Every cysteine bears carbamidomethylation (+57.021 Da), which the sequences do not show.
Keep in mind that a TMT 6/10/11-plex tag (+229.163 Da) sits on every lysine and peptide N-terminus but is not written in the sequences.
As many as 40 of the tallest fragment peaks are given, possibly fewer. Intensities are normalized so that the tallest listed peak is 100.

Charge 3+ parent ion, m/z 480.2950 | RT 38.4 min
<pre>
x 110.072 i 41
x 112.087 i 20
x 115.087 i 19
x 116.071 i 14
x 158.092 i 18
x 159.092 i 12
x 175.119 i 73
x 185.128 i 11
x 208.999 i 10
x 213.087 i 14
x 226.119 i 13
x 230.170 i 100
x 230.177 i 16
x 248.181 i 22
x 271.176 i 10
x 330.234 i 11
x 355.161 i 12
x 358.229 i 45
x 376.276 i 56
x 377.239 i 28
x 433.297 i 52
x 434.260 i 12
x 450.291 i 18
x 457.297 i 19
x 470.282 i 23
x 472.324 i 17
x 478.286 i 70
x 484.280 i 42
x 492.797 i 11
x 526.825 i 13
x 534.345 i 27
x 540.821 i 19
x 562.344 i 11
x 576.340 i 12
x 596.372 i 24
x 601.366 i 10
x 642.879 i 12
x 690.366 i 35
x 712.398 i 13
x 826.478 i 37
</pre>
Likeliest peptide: QVRPQELALR (99%)
Molecular formula: C60[13C]4H112N19[15N]O17
Precursor error: +0.9 ppm
Bonds covered: 8 of 9
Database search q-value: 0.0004
Protein match: Isoform 3 of Transcriptional coactivator YAP1 (YAP1, P46937-3)
Location: 290-299
Taxon: Homo sapiens
Observed mass: 1437.863 Da
Marked peaks:
<pre>
x 110.072 i 41 annotation none
x 112.087 i 20 annotation immonium R-NH3
x 115.087 i 19 annotation none
x 116.071 i 14 annotation none
x 158.092 i 18 annotation y1-NH3
x 159.092 i 12 annotation none
x 175.119 i 73 annotation y1
x 185.128 i 11 annotation none
x 208.999 i 10 annotation none
x 213.087 i 14 annotation none
x 226.119 i 13 annotation none
x 230.170 i 100 annotation whole tag
x 230.177 i 16 annotation none
x 248.181 i 22 annotation none
x 271.176 i 10 annotation y2-NH3
x 330.234 i 11 annotation a1
x 355.161 i 12 annotation internal PQE
x 358.229 i 45 annotation b1
x 376.276 i 56 annotation none
x 377.239 i 28 annotation none
x 433.297 i 52 annotation none
x 434.260 i 12 annotation none
x 450.291 i 18 annotation none
x 457.297 i 19 annotation b2
x 470.282 i 23 annotation none
x 472.324 i 17 annotation y4
x 478.286 i 70 annotation none
x 484.280 i 42 annotation b6²⁺
x 492.797 i 11 annotation none
x 526.825 i 13 annotation none
x 534.345 i 27 annotation none
x 540.821 i 19 annotation b7²⁺
x 562.344 i 11 annotation none
x 576.340 i 12 annotation b8²⁺
x 596.372 i 24 annotation b3-NH3
x 601.366 i 10 annotation y5
x 642.879 i 12 annotation none
x 690.366 i 35 annotation none
x 712.398 i 13 annotation y6-NH3
x 826.478 i 37 annotation y7
</pre>

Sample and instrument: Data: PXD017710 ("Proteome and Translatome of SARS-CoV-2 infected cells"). Species of origin: Homo sapiens. Recorded for this sample: run type: fraction series; material: cells; fraction: 5. The sample was digested using trypsin. Mass spectrometer Q Exactive HF, fragmentation HCD.